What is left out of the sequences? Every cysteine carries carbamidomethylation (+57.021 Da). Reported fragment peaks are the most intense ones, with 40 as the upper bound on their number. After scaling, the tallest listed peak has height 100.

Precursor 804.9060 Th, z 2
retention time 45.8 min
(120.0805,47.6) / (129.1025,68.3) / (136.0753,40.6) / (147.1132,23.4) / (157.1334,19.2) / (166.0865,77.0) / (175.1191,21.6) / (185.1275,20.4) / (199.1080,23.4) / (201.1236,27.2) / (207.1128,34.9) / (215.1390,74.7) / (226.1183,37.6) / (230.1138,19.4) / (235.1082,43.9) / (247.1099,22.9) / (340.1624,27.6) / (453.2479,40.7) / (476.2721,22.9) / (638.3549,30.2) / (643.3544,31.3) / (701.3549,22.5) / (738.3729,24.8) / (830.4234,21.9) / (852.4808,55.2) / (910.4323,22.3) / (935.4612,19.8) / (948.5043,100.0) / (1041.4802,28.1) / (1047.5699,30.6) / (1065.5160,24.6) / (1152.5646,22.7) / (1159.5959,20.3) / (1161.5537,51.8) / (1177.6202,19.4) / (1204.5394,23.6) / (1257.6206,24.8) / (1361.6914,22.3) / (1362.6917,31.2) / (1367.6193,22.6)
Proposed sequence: KLYYMSAEFLMGR (prob. 90%)
Formula: C74H113N17O19S2; Explained intensity: 17%; Source protein: Alpha-1,4 glucan phosphorylase (glgP, B0M9V7); Residues: 67-79; Species: Anaerostipes caccae; Neutral mass: 1607.797 Da
Ion assignments:
ion	m/z
imm(F)	120.08
imm(Y)	136.08
y1	175.12
y4	476.27
y8	910.43
y9	1041.48
y10	1204.54
y11	1367.62

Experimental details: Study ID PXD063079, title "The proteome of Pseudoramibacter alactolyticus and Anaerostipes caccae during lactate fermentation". Species in the dataset: Anaerostipes caccae and Pseudoramibacter alactolyticus. Recorded for this sample: material: cells; time: mid-exponential phase. The protease used was trypsin. Spectra were acquired by HCD fragmentation; the instrument was Q Exactive.